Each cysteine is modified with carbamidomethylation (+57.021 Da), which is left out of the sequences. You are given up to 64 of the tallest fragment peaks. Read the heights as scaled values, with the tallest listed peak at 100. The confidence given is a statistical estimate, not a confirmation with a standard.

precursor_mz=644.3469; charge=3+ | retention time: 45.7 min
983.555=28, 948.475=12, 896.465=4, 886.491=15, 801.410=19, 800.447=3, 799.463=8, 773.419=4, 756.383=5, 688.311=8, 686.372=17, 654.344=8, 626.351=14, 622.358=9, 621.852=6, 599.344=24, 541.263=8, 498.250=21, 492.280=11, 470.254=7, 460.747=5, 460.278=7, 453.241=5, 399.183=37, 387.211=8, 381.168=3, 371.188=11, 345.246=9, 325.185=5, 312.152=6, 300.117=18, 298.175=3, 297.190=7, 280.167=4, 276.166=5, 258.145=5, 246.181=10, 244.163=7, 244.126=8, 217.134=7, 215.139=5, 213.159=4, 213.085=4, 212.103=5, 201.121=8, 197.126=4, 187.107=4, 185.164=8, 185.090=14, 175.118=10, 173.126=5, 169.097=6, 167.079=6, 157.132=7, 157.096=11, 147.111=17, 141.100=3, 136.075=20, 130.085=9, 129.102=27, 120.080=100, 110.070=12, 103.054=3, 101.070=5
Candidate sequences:
1) PAKEDIFFPSLSPNLQK (prob. 99%)
Modifications: none
Chemical formula: C90H139N21O26
Monoisotopic mass: 1930.0200 Da
Precursor error: -0.6 ppm
Intensity explained: 59%
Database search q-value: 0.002
Identified fragments: 101.07 is immonium Q; 120.08 is immonium F; 129.10 is y_1-H2O; 130.09 is y_1-NH3; 141.10 is a_2; 147.11 is y_1; 157.10 is int. PS-CO; 167.08 is int. PS-H2O; 169.10 is b_2; 173.13 is int. SL-CO; 185.09 is int. PS; 201.12 is int. SL; 212.10 is int. PN; 258.15 is y_2-NH3; 280.17 is b_3-NH3; 297.19 is b_3; 298.18 is int. PSL; 325.19 is int. PNL; 453.24 is int. PNLQ; 492.28 is y_9 2+; 541.26 is b_5; 599.34 is y_5; 626.35 is a_6; 654.34 is b_6; 686.37 is y_6; 773.42 is a_7; 799.46 is y_7; 801.41 is b_7; 886.49 is y_8; 948.48 is b_8; 983.56 is y_9

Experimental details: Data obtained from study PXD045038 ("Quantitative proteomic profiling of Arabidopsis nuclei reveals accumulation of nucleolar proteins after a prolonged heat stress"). The sample under study is from Arabidopsis thaliana. The sample: strain: Col-0; material: seedling nuclei; time: 15-day-old seedlings; medium: MS medium with 1% sucrose; extract: nuclear protein extract. For digestion, trypsin was used. Spectrometer: Q Exactive Plus.